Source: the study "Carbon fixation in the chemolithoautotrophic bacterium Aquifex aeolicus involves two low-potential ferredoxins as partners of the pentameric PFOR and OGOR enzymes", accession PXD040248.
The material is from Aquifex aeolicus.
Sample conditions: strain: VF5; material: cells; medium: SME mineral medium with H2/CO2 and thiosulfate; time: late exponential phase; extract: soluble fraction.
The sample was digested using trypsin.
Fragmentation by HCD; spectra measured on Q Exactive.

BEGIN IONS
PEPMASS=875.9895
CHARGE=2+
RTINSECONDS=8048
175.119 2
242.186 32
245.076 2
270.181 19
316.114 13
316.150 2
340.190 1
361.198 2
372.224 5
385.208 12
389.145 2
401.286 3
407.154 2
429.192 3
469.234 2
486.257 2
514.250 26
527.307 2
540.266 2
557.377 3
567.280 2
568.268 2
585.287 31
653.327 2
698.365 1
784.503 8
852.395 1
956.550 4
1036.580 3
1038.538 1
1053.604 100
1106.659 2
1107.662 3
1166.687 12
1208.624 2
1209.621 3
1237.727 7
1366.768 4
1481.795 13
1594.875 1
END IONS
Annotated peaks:
mz,ion
175.12,y1 +R
401.29,y3 +LL
557.38,y5 +GV
784.50,y7 +NI
956.55,y9 +GD
1053.60,y10 +P
527.31,y10^2
1166.69,y11 +L
1237.73,y12 +A
1366.77,y13 +E
1481.80,y14 +D
1594.88,y15 +L
270.18,b2 +[Carbamidomethyl]-VL
385.21,b3 +D
514.25,b4 +E
585.29,b5 +A
698.37,b6 +L
1036.58,y10-17
567.28,b5-18
242.19,a2
486.26,a4
245.08,internal DE
316.11,internal DEA
Call: [Carbamidomethyl]-VLDEALPGDNIGVLLR - fair, 80%